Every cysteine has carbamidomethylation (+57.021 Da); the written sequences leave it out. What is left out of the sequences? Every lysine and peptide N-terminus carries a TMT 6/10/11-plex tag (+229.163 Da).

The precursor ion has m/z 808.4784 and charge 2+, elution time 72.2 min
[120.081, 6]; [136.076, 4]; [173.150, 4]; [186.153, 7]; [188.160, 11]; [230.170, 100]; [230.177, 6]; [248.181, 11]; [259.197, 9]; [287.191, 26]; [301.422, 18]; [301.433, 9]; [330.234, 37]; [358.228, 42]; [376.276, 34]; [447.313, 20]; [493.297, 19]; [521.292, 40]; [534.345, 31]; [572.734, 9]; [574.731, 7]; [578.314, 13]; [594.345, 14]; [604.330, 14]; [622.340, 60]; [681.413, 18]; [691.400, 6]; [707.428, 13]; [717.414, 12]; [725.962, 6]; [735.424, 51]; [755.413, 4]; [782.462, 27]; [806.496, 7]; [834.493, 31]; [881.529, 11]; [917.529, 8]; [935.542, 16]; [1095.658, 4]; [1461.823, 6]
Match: GAYTLVTFSAK - firm
Modifications: only the fixed ones; Theoretical neutral mass: 1614.9387 Da; Intensity explained: 85%; Cleavages seen: 10 of 10
Matched peaks: 230.170: intact tag; 622.340: b4; 735.424: b5; 358.228: b2; 521.292: b3; 330.234: a2; 376.276: y1; 834.493: b6; 534.345: y3; 782.462: y5; 287.191: b1; 447.313: y2; 493.297: a3; 681.413: y4; 935.542: b7; 604.330: b4-H2O; 594.345: a4; 707.428: a5; 717.414: b5-H2O; 881.529: y6; 259.197: a1; 917.529: b7-H2O; 806.496: a6; 120.081: immonium F; 136.076: immonium Y; 1095.658: y8

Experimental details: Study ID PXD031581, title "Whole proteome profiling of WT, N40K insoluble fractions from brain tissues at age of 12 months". The sample was taken from Mus musculus. Insoluble proteome of hippocampus from 12-month-old wild-type and N40K transgenic mice (splicing-related Alzheimer's disease model) was profiled to find protein changes in insoluble fractions. Samples were TMT-multiplexed and fractionated by basic pH reverse-phase chromatography before LC-MS/MS. Recorded for this sample: run type: fraction series; material: hippocampus; time: 12 months of age; extract: RIPA-insoluble fraction (8 M urea, 2% SDS); tmt mix: wild type and N40K transgenic; fraction: 32. Cleavage enzyme: trypsin. For these measurements the instrument was Q Exactive HF and fragmentation was done by HCD.